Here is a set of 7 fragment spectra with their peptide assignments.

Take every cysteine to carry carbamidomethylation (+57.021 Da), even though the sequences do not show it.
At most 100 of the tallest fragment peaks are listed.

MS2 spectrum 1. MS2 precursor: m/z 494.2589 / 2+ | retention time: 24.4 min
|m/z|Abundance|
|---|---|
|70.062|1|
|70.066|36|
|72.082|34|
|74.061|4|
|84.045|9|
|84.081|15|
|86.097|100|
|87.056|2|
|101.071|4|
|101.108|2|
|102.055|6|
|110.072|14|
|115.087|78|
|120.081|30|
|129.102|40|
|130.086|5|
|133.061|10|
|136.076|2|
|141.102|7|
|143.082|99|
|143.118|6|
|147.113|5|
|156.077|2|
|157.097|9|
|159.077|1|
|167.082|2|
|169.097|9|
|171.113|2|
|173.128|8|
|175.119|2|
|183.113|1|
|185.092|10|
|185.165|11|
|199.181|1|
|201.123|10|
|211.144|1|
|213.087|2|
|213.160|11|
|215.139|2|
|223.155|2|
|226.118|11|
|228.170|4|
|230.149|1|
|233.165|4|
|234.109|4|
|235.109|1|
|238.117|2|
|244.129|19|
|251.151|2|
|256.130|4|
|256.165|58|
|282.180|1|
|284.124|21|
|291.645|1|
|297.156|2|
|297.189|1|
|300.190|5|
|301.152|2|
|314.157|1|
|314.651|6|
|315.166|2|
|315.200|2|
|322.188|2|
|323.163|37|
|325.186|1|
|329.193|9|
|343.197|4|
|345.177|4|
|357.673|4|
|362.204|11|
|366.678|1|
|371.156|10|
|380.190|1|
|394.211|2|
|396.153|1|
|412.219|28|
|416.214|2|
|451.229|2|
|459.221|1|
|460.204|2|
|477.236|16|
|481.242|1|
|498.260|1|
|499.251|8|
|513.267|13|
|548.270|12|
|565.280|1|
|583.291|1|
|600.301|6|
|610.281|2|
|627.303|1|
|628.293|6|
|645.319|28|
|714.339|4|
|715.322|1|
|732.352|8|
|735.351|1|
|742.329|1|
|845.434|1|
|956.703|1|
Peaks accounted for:
mz,ion
133.061,y1 +N
234.109,y2 +T
362.204,y3 +K
548.270,y5 +AD
645.319,y6 +P
323.163,y6^2
732.352,y7 +S
366.678,y7^2
845.434,y8 +L
143.082,b1 +[Carbamyl]-V
256.165,b2 +L
343.197,b3 +S
345.177,y3-NH3
459.221,y4-H2O
460.204,y4-NH3
628.293,y6-NH3
314.157,y6-H2O^2
314.651,y6-NH3^2
714.339,y7-H2O
715.322,y7-NH3
357.673,y7-H2O^2
325.186,b3-H2O
115.087,a1
228.170,a2
315.200,a3
141.102,int PA-CO
157.097,int SP-CO
167.082,int SP-H2O
169.097,int PA
173.128,int LS-CO
183.113,int LS-H2O
185.092,int SP
201.123,int LS
230.149,int KT
238.117,int SPA-H2O
244.129,int DK
256.130,int SPA
284.124,int PAD
315.166,int ADK
371.156,int SPAD
412.219,int PADK
416.214,int ADKT
513.267,int PADKT
70.066,P immonium
72.082,V immonium
74.061,T immonium
84.081,K-NH3 immonium
86.097,L/I immonium
87.056,N immonium
101.108,K immonium
Call: [Carbamyl]-VLSPADKTN
Chance of being right: 99%

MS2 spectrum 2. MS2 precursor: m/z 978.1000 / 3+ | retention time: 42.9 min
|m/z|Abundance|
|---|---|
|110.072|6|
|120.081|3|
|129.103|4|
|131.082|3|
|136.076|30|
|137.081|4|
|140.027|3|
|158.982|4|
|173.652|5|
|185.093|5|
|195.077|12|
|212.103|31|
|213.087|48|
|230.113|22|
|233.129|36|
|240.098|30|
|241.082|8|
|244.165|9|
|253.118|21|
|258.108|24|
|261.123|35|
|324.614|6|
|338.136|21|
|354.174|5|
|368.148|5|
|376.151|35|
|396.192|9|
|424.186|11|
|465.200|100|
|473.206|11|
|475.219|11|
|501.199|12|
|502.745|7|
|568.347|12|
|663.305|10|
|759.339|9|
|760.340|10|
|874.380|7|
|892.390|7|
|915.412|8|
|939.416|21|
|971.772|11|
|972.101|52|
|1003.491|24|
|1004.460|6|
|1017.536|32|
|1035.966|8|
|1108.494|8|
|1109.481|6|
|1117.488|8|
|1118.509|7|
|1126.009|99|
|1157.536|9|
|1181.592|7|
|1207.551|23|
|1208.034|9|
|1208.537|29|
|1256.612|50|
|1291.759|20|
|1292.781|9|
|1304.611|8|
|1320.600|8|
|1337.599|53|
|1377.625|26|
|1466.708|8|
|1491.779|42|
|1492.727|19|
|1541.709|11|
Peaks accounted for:
mz,ion
759.339,y6
1157.536,y9 +NQR
1320.600,y10 +Y
1377.625,y11 +G
1126.009,y18^2
1207.551,y19^2 +Y
1337.599,y21^2 +PY
258.108,b2 +QE
1117.488,y18-NH3^2
240.098,b2-H2O
241.082,b2-NH3
338.136,b3-NH3
501.199,b4-NH3
760.340,b6-H2O
230.113,a2
971.772,precursor-H2O^3
972.101,precursor-NH3^3
424.186,int PYY
110.072,H immonium
136.076,Y immonium
137.081,Y immonium iso1
Call: QEPYYPQQYGHYGYNQRPPYGYY isolated at M+1
Chance of being right: 90%

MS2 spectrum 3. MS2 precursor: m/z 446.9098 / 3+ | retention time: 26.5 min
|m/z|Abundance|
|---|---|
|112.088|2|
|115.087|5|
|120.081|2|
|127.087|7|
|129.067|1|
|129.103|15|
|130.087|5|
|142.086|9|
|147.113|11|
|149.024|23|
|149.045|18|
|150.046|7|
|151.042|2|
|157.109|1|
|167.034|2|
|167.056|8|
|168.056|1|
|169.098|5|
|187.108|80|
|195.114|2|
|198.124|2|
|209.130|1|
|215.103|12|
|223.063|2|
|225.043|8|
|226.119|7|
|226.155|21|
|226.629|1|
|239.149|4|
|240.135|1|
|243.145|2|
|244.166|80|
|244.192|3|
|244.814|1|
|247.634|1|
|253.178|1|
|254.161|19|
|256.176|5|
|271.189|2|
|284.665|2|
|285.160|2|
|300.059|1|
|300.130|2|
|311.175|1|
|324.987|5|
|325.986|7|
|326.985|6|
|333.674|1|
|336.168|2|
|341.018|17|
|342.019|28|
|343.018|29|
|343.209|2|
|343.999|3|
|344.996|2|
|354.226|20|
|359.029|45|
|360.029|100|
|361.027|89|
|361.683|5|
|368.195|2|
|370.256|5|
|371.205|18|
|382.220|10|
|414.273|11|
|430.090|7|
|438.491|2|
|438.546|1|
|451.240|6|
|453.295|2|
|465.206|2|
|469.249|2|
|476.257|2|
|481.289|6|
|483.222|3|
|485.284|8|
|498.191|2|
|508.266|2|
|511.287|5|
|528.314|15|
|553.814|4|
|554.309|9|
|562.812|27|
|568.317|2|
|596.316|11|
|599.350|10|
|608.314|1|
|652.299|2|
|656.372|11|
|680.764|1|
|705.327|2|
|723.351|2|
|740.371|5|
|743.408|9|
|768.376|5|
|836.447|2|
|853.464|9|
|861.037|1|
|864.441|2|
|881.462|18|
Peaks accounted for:
mz,ion
147.113,y1 +K
244.166,y2 +P
414.273,y4 +GL
528.314,y5 +N
599.350,y6 +A
656.372,y7 +G
743.408,y8 +S
562.812,y11^2 +RPQ
215.103,b2 +DV
371.205,b3 +R
596.316,b5 +PQ
740.371,b7 +SG
129.103,y1-H2O
130.087,y1-NH3
226.155,y2-H2O
511.287,y5-NH3
853.464,y9-H2O
553.814,y11-H2O^2
226.119,b4-NH3^2
723.351,b7-NH3
361.683,b7-H2O^2
483.222,b10-NH3^2
187.108,a2
343.209,a3
568.317,a5
300.130,int GANG
382.220,int RPQ
469.249,int RPQS
481.289,int VRPQ
112.088,R-NH3 immonium
Call: DVRPQSGANGLPK
Chance of being right: 99%

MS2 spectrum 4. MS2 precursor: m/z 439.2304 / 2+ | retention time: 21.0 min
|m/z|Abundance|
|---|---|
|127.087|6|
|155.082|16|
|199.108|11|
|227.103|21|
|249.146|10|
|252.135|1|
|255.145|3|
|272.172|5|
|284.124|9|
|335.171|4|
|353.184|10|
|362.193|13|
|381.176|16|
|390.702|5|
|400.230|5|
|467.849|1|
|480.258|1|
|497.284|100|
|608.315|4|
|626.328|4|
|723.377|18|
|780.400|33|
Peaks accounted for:
mz,ion
272.172,y2 +PR
400.230,y4 +GA
497.284,y5 +P
249.146,y5^2
626.328,y6 +E
723.377,y7 +P
362.193,y7^2
780.400,y8 +G
390.702,y8^2
155.082,b2 +PG
252.135,b3 +P
381.176,b4 +E
255.145,y2-NH3
480.258,y5-NH3
608.315,y6-H2O
353.184,y7-H2O^2
127.087,a2
199.108,int PE-CO
227.103,int PE
284.124,int GPE
Call: PGPEPGAPR
Chance of being right: 99%

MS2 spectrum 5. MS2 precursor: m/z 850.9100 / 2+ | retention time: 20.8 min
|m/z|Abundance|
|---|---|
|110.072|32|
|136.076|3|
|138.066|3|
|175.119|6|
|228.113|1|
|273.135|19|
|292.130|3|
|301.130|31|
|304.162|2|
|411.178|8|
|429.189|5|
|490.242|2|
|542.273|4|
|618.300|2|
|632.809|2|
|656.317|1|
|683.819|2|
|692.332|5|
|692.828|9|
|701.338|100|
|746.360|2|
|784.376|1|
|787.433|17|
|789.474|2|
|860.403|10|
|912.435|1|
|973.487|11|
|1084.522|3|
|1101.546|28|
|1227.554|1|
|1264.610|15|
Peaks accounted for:
mz,ion
175.119,y1 +R
304.162,y2 +E
490.242,y3 +W
618.300,y4 +Q
746.360,y5 +Q
860.403,y6 +N
973.487,y7 +I
1101.546,y8 +Q
1264.610,y9 +Y
632.809,y9^2
701.338,y10^2 +H
542.273,b9^2
1084.522,y8-NH3
692.332,y10-H2O^2
692.828,y10-NH3^2
273.135,int HY-CO
292.130,int YQ
301.130,int HY
429.189,int HYQ
110.072,H immonium
136.076,Y immonium
Call: NGKHYQINQQWER
Chance of being right: 90%

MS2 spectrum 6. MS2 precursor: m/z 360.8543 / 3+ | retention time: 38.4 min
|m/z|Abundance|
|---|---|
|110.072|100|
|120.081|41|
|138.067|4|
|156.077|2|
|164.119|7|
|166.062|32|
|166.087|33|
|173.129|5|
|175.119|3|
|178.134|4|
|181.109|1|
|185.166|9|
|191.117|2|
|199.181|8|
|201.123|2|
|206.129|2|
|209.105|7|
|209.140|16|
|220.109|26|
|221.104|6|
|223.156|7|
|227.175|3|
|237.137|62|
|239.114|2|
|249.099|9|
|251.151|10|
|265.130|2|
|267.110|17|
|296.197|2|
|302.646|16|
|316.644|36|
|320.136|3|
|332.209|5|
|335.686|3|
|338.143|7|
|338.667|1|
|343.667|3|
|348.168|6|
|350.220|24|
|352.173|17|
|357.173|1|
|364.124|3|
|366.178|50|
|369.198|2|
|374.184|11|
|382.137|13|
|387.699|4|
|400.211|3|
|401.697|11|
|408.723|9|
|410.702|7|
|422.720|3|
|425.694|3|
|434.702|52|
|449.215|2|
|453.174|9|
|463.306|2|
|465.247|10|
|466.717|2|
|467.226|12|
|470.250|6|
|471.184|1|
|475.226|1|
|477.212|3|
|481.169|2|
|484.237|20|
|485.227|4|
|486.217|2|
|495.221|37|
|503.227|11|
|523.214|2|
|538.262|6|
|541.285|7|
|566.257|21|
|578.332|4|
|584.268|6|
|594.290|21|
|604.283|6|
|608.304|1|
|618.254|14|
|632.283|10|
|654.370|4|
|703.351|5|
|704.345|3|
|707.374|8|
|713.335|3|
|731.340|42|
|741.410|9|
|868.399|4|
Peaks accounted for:
mz,ion
166.087,y1 +F
374.184,y3 +HA
503.227,y4 +E
618.254,y5 +D
731.340,y6 +L
868.399,y7 +H
434.702,y7^2
484.237,y8^2 +V
350.220,b3 +LVH
463.306,b4 +L
578.332,b5 +D
707.374,b6 +E
422.720,b7^2 +H
713.335,y6-H2O
425.694,y7-H2O^2
332.209,b3-H2O
185.166,a2
181.109,int HA-CO
209.105,int HA
209.140,int VH-CO
223.156,int HL-CO
237.137,int VH
239.114,int EH-CO
249.099,int EH-H2O
251.151,int HL
267.110,int EH
364.124,int DEH-H2O
366.178,int HLD
382.137,int DEH
453.174,int DEHA
465.247,int VHLD
495.221,int HLDE
110.072,H immonium
120.081,F immonium
Call: LVHLDEHAF
Chance of being right: 99%

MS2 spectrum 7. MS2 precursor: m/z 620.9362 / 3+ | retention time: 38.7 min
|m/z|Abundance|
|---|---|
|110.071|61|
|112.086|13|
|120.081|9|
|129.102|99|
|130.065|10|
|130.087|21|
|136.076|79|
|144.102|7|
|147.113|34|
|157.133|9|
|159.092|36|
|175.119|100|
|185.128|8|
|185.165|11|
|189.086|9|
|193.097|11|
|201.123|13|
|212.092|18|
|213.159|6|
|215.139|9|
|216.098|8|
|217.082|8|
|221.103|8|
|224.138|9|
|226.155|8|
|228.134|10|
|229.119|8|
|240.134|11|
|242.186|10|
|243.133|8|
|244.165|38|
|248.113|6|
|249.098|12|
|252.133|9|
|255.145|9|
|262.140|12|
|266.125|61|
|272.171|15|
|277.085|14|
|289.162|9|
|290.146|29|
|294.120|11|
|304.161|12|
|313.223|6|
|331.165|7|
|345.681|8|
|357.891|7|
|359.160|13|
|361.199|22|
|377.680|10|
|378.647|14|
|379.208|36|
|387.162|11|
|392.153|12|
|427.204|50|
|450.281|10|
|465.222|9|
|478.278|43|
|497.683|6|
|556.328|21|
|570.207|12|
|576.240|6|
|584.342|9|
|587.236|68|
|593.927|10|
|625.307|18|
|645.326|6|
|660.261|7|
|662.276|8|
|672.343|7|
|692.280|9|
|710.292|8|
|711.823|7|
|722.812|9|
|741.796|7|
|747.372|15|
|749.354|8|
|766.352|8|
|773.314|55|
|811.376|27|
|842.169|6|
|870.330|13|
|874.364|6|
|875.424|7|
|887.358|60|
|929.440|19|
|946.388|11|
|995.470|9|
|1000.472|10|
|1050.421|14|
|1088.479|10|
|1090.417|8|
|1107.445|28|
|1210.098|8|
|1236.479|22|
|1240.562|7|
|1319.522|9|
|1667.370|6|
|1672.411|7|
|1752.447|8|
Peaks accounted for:
mz,ion
175.119,y1 +R
290.146,y2 +D
427.204,y3 +H
587.236,y4 +C
294.120,y4^2
773.314,y5 +W
387.162,y5^2
887.358,y6 +N
1050.421,y7 +Y
1107.445,y8 +G
1236.479,y9 +E
741.796,y11^2 +VM[Oxidation]
266.125,b2 +HQ
379.208,b3 +L
478.278,b4 +V
625.307,b5 +M[Oxidation]
377.680,b6^2 +E
811.376,b7 +G
1088.479,b9 +YN
570.207,y4-NH3
378.647,y5-NH3^2
870.330,y6-NH3
1090.417,y8-NH3
1319.522,y10-CH4SO
248.113,b2-H2O
249.098,b2-NH3
361.199,b3-H2O
450.281,a4
185.165,int LV-CO
213.159,int LV
277.085,int M[Oxidation]E
110.071,H immonium
112.086,R-NH3 immonium
136.076,Y immonium
159.092,W immonium
Call: HQLVM[Oxidation]EGYNWCHDR
Chance of being right: 99%

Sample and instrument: The sample was sourced from Homo sapiens. Fragmented using HCD.